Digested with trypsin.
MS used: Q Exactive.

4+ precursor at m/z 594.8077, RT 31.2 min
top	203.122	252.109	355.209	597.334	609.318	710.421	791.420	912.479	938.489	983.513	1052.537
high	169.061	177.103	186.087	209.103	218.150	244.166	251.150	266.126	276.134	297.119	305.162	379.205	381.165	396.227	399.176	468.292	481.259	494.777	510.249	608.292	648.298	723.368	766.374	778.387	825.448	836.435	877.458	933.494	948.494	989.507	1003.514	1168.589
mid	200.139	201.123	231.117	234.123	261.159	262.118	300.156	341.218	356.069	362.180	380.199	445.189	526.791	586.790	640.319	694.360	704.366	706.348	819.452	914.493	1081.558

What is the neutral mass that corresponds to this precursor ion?
2375.202 Da, where the mass equals 4 times (m/z − 1.00728).

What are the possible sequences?
VMIHQPLGGFQGQASDIEIHAK 99%

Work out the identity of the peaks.
186.087 int QG, 200.139 y2-H2O, 201.123 y2-NH3, 203.122 a2, 209.103 int HA, 218.150 y2, 231.117 b2, 251.150 int IH, 262.118 int GGF, 266.126 int HQ, 276.134 int FQ, 305.162 b5++, 355.209 y3, 396.227 int QPLG, 468.292 y4, 481.259 b4, 510.249 int MIHQ, 597.334 y5, 609.318 b5, 640.319 y12-NH3++, 710.421 y6, 819.452 b7, 825.448 y7, 912.479 y8, 933.494 b9, 948.494 y18++, 983.513 y9, 1168.589 y11

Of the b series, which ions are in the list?
b2, b4, b5, b7 and b9.

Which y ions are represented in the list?
y2, y3, y4, y5, y6, y7, y8, y9, y11 and y18.

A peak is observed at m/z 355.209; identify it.
The m/z 355.209 peak is y3, meaning the last 3 residues (HAK), charge 1+.

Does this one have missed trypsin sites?
No, none.